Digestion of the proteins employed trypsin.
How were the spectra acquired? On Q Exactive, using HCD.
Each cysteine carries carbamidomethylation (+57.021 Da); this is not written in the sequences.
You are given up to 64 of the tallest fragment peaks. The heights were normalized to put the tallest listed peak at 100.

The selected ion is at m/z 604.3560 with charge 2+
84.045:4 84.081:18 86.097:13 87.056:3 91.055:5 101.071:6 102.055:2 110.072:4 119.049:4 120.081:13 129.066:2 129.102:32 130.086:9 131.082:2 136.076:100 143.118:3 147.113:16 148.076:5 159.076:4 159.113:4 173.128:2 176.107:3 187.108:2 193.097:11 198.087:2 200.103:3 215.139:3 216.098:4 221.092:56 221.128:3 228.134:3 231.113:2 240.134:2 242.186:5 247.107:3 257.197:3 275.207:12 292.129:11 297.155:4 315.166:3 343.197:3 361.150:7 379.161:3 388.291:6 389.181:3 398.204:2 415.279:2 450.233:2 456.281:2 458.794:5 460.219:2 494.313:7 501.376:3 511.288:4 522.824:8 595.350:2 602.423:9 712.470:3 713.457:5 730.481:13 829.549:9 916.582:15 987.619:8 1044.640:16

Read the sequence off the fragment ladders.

A precursor at m/z 604.3560 with charge 2+ means a neutral mass of 1206.697 Da.

Stepping through the y ions from the C-terminus, beginning from water plus a proton (19.018):
y1 147.113: +128.095 = K
y2 275.207: +128.094 = K
y3 388.291: +113.084 = L/I
y4 501.376: +113.085 = L/I
y5 602.423: +101.047 = T
y6 730.481: +128.058 = Q
y7 829.549: +99.068 = V
y8 916.582: +87.033 = S
y9 987.619: +71.037 = A
y10 1044.640: +57.021 = G
Beyond the last y ion, up to the whole peptide (MH+): 163.06 = Y

Reading from the N-terminal end, the b series starts at a proton (1.007):
b2 221.092: +220.085 = possibly G + Y
b3 292.129: +71.037 = A
b4 379.161: +87.032 = S

The peptide comes out as YGASVQTLLKK, calculated mass 1206.697 Da. These steps cannot tell L from I.

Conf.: secure
What each peak is: 147.113 -> y1; 275.207 -> y2; 388.291 -> y3; 501.376 -> y4; 602.423 -> y5; 730.481 -> y6; 829.549 -> y7; 415.279 -> y7²⁺; 916.582 -> y8; 458.794 -> y8²⁺; 987.619 -> y9; 494.313 -> y9²⁺; 1044.640 -> y10; 522.824 -> y10²⁺; 221.092 -> b2; 292.129 -> b3; 379.161 -> b4; 129.102 -> y1-H2O; 130.086 -> y1-NH3; 257.197 -> y2-H2O; 712.470 -> y6-H2O; 713.457 -> y6-NH3; 361.150 -> b4-H2O; 460.219 -> b5-H2O; 193.097 -> a2; 595.350 -> p-H2O²⁺; 129.066 -> int(GA); 131.082 -> int(AS-CO); 159.076 -> int(AS); 159.113 -> int(SV-CO); 187.108 -> int(SV); 198.087 -> int(GAS-H2O); 215.139 -> int(TL); 216.098 -> int(GAS); 228.134 -> int(VQ); 242.186 -> int(LK); 297.155 -> int(SVQ-H2O); 315.166 -> int(SVQ); 343.197 -> int(QTL); 456.281 -> int(QTLL); 84.045 -> imm(Q-NH3); 84.081 -> imm(K-NH3); 86.097 -> imm(L/I); 101.071 -> imm(Q); 136.076 -> imm(Y)